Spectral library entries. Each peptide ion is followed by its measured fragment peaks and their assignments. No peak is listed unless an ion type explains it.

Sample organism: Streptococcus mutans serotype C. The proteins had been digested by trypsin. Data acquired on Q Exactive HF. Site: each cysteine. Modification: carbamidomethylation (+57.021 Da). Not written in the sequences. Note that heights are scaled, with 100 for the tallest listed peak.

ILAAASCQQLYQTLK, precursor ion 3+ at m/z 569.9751
[129.102, 94] "y1-H2O"
[130.086, 22] "y1-NH3"
[133.043, 18] "imm(C(cam))"
[136.076, 85] "imm(Y)"
[143.080, 12] "int AA"
[147.112, 67] "y1"
[199.180, 100] "a2"
[227.176, 40] "b2"
[256.165, 12] "int LAA"
[361.243, 18] "y3"
[489.302, 12] "y4"
[652.371, 84] "y5"
[765.446, 57] "y6"
[1004.537, 15] "y8-NH3"
How sure: very strong

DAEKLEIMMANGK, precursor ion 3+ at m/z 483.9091
[102.055, 8] "imm(E)"
[104.053, 29] "imm(M)"
[129.102, 100] "y1-H2O"
[130.086, 18] "y1-NH3"
[147.113, 25] "y1"
[159.076, 24] "a2"
[187.071, 5] "b2"
[204.135, 10] "y2"
[301.151, 7] "y3-NH3"
[318.177, 20] "y3"
[372.188, 6] "y4-NH3"
[389.215, 27] "y4"
[520.255, 43] "y5"
[539.286, 8] "b5-H2O"
[557.290, 8] "b5"
[651.295, 29] "y6"
[686.336, 22] "b6"
How sure: very strong

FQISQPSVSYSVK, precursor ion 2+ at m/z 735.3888
[120.081, 100] "imm(F)"
[129.102, 11] "y1-H2O"
[130.086, 4] "y1-NH3"
[136.076, 4] "imm(Y)"
[147.113, 6] "y1"
[185.093, 4] "int PS"
[201.124, 4] "int IS"
[216.099, 10] "int SQ"
[246.182, 2] "y2"
[248.140, 6] "a2"
[259.107, 24] "b2-NH3"
[266.150, 6] "int PSV-H2O"
[276.134, 99] "b2"
[284.161, 5] "int PSV"
[333.216, 7] "y3"
[372.194, 2] "b3-NH3"
[389.217, 11] "b3"
[458.237, 4] "b4-H2O"
[476.251, 2] "b4"
[496.275, 9] "y4"
[534.255, 2] "int PSVSY"
[583.307, 19] "y5"
[621.285, 2] "int PSVSYS"
[682.380, 5] "y6"
[684.333, 2] "b6-NH3"
[769.410, 4] "y7"
[848.442, 5] "y8-H2O"
[866.460, 62] "y8"
[976.503, 5] "y9-H2O"
[977.499, 9] "y9-NH3"
[994.515, 4] "y9"
[1064.510, 2] "y10-NH3"
[1081.552, 27] "y10"
[1177.619, 2] "y11-NH3"
[1194.630, 23] "y11"
How sure: very strong